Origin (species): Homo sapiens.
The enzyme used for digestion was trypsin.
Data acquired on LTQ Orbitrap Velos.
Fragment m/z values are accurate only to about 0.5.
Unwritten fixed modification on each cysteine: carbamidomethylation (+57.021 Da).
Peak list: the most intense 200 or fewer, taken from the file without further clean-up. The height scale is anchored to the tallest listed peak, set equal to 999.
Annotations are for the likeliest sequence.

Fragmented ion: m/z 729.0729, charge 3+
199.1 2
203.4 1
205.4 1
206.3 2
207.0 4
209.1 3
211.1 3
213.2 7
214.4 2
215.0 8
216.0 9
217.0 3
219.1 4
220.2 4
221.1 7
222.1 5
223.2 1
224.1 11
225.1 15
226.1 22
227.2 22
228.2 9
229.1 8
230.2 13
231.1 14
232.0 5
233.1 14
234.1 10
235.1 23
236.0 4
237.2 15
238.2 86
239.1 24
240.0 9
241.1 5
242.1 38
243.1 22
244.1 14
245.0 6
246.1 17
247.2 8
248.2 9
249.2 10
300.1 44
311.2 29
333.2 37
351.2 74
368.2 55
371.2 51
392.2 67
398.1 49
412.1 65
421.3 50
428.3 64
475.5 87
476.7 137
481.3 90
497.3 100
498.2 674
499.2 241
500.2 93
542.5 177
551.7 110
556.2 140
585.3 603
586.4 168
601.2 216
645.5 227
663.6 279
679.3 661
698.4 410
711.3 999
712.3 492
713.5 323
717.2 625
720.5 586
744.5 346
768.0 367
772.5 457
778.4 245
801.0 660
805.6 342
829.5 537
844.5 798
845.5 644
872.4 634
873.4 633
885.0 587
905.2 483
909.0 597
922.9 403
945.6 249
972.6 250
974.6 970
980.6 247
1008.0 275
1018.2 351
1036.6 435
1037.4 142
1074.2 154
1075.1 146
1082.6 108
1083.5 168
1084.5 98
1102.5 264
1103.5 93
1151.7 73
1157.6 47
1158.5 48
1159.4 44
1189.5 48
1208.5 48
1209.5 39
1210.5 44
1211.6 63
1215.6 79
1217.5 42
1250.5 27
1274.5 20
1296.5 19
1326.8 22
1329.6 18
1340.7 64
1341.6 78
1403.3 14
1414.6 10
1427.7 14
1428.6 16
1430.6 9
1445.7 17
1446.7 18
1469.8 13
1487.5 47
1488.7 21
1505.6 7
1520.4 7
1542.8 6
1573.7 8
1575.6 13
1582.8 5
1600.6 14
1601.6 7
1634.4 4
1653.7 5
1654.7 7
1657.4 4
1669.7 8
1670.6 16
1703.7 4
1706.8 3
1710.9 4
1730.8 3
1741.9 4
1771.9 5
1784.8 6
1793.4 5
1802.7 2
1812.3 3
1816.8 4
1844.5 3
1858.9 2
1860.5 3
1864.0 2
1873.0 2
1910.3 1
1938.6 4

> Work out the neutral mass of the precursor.
It comes to 2184.197 Da, via (m/z − 1.00728) × 3.

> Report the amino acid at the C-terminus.
K, lysine.

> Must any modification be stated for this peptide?
Yes. Present: a SILAC label on K19.

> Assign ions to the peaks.
238.2 y2 +SK[Label:2H(4)]; 351.2 y3 +I; 498.2 y4 +F; 585.3 y5 +S; 698.4 y6 +I; 845.5 y7 +F; 974.6 y8 +E; 1102.5 y9 +Q; 551.7 y9++; 1215.6 y10 +I; 972.6 y17++; 1036.6 y18++ +Q; 242.1 b2 +LQ; 428.3 b4 +SV; 556.2 b5 +Q; 421.3 b8++ +ALT; 1083.5 b10 +EI; 542.5 b10++; 1211.6 b11 +Q; 1340.7 b12 +E; 744.5 b13++ +F; 801.0 b14++ +I; 844.5 b15++ +S; 1018.2 b18++ +FIS; 333.2 y3-H2O; 481.3 y4-NH3; 311.2 b3-H2O; 476.7 b9-H2O++; 909.0 b16-H2O++; 499.2 y4 isotope; 586.4 y5 isotope; 1084.5 b10 isotope; 1103.5 y9 isotope

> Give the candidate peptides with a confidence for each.
LQSVQALTEIQEFISFISK[Label:2H(4)]
Chance of being right: 99%
Alternative assignments: none

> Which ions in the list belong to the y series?
y2, y3, y4, y5, y6, y7, y8, y9, y10, y17 and y18.

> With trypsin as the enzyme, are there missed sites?
No missed cleavages.